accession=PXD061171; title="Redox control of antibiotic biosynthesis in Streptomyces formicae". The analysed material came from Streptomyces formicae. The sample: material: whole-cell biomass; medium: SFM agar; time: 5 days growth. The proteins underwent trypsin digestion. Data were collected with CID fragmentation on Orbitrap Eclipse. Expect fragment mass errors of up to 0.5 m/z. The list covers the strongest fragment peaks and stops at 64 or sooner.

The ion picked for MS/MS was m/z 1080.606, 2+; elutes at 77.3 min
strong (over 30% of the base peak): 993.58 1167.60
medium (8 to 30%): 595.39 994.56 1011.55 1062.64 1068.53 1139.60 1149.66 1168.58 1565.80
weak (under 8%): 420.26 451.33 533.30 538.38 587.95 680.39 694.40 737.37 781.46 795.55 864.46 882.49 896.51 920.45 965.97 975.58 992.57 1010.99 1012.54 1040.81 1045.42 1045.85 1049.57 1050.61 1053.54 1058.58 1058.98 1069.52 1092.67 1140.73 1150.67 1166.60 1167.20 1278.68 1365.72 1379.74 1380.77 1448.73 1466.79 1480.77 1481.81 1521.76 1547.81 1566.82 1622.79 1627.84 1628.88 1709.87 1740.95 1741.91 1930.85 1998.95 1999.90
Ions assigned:
- y1, 451.33
- y2, 538.38
- y3, 595.39
- y4, 694.40
- y5, 795.55
- y6, 896.51
- y7, 993.58
- y8, 1092.67
- y9, 1149.66
- y10, 1278.68
- y11, 1379.74
- y12, 1480.77
- y13, 1627.84
- y14, 1740.95
- b1, 420.26
- b2, 533.30
- b3, 680.39
- b4, 781.46
- b5, 882.49
- b6, 1011.55
- b7, 1068.53
- b8, 1167.60
- b10, 1365.72
- b11, 1466.79
- b12, 1565.80
- b13, 1622.79
- b14, 1709.87
- y7-H2O, 975.58
- b5-H2O, 864.46
- b11-H2O, 1448.73
- b12-H2O, 1547.81
- a8, 1139.60
- y7 iso1, 994.56
- b6 iso1, 1012.54
- b7 iso1, 1069.52
- y9 iso1, 1150.67
- b8 iso1, 1168.58
- y11 iso1, 1380.77
- y12 iso1, 1481.81
- b12 iso1, 1566.82
- y13 iso1, 1628.88
- y14 iso1, 1741.91
Suggested sequence: (tmtpro)-DIFTTEGVPTTVGSK(tmtpro)
Probability: 99%
Chemical formula: C84[13C]14H160N18[15N]4O31 | Theoretical neutral mass: 2159.1971 Da | Neutral mass: 2159.197 Da | Residues whose order the peaks leave open: none